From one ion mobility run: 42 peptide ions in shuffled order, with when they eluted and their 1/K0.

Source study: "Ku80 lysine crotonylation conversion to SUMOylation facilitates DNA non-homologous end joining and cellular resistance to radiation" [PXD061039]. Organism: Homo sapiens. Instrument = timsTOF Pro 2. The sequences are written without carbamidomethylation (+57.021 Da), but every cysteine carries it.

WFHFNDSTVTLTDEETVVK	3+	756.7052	58.2	0.933
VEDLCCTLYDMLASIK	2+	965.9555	86.1	1.172
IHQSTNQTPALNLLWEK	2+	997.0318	46.1	1.204
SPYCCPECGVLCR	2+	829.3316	24.3	1.054
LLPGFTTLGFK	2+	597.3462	64.4	0.922
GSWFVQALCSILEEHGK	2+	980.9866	81.7	1.202
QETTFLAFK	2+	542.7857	38.0	0.898
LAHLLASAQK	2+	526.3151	8.3	0.878
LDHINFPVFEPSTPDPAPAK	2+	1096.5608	56.5	1.220
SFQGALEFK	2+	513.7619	32.1	0.828
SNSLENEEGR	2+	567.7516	2.0	0.867
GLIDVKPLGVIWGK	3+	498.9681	66.3	0.820
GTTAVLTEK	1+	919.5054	7.1	1.126
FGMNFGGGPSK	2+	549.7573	26.6	0.854
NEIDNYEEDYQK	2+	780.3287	18.5	1.020
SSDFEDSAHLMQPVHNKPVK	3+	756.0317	17.5	1.009
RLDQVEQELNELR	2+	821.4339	42.5	1.077
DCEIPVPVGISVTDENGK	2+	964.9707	56.9	1.125
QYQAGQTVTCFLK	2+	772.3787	37.0	1.041
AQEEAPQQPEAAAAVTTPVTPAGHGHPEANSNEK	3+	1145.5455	19.3	1.074
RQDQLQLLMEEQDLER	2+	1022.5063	46.9	1.182
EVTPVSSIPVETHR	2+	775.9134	23.8	1.019
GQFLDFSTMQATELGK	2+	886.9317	62.6	1.106
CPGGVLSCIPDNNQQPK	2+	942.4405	29.3	1.126
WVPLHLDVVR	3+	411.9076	46.2	0.830
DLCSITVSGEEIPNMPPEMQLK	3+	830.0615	72.1	0.957
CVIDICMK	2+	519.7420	33.4	0.863
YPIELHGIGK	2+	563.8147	26.0	0.888
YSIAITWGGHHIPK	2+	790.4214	32.3	1.133
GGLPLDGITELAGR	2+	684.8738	61.1	0.977
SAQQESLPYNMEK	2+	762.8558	21.1	1.014
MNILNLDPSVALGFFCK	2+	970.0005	86.1	1.165
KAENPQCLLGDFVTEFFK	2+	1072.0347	84.3	1.229
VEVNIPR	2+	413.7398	18.0	0.768
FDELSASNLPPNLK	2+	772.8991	44.9	1.053
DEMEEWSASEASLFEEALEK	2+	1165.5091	82.6	1.246
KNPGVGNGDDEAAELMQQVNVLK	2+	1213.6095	56.4	1.272
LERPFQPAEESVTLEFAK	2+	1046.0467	48.7	1.223
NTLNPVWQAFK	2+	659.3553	50.4	0.963
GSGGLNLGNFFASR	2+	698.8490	58.7	0.965
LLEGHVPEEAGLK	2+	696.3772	23.8	1.012
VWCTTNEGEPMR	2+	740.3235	17.0	0.999